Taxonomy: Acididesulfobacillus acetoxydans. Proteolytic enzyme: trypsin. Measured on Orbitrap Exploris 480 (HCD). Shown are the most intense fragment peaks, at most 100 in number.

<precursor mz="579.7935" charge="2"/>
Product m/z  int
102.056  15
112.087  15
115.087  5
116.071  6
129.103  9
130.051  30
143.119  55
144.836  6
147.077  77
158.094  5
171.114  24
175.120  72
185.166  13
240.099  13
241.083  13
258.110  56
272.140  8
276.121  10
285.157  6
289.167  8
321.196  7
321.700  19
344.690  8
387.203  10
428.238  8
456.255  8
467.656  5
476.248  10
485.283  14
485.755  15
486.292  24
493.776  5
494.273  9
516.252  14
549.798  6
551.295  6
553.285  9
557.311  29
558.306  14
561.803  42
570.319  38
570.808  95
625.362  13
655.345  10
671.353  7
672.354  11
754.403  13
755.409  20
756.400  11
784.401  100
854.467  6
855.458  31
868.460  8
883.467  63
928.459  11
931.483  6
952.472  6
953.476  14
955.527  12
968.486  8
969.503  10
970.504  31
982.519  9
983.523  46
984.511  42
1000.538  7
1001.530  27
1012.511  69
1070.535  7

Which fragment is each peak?
147.077 is y1 +Q; 276.121 is y2 +E; 171.114 is b2 +AV; 456.255 is b4 +ER; 784.401 is b8; 883.467 is b9 +V; 1012.511 is b10 +E; 130.051 is y1-NH3; 258.110 is y2-H2O; 143.119 is a2; 756.400 is a8; 984.511 is a10; 102.056 is Imm-E; 112.087 is Imm-R-NH3

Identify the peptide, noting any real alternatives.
{"AVERAAGEVEQ": "99%"}

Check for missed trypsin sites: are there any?
1; cleavage was missed after R4.